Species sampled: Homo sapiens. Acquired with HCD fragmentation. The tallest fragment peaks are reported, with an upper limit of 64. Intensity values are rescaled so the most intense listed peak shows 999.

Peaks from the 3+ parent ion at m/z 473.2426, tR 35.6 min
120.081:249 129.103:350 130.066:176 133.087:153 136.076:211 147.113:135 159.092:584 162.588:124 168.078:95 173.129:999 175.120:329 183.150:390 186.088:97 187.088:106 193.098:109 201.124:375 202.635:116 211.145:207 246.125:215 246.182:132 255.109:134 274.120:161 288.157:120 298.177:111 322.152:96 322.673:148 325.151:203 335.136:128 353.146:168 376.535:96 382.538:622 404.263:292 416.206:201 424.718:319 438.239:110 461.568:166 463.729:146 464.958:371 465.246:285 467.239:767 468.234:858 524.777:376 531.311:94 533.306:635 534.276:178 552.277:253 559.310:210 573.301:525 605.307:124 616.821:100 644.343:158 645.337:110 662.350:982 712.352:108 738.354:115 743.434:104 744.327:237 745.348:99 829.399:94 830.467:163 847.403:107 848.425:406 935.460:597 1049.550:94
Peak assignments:
m/z 173.129: int LS-CO
m/z 662.350: y5+
m/z 468.234: y7++
m/z 467.239: p-H2O+++
m/z 533.306: y4+
m/z 382.538: y9+++
m/z 935.460: y7+
m/z 159.092: immonium W
m/z 573.301: y9++
m/z 848.425: y6+
m/z 183.150: int PL-CO
m/z 524.777: y8++
m/z 201.124: int LS
m/z 175.120: y1+
m/z 424.718: y6++
m/z 404.263: y3+
m/z 465.246: b5-H2O+
m/z 552.277: b6-H2O+
m/z 246.125: int SW-CO
m/z 211.145: int PL
m/z 416.206: y6-NH3++
m/z 353.146: b4-NH3+
m/z 274.120: int SW
m/z 644.343: y5-H2O+
m/z 322.673: y5-H2O++
m/z 255.109: b3-H2O+
m/z 202.635: y3++
m/z 738.354: b7-H2O+
m/z 298.177: int SPL
m/z 616.821: y10++
m/z 186.088: b2+
m/z 168.078: b2-H2O+
Leading candidate: QGSPLSWEETKR
P(correct): 0.99
Alternative assignments: none
Modifications: none
Elemental formula: C61H96N18O21
Error: +4.4 ppm
Species: Homo sapiens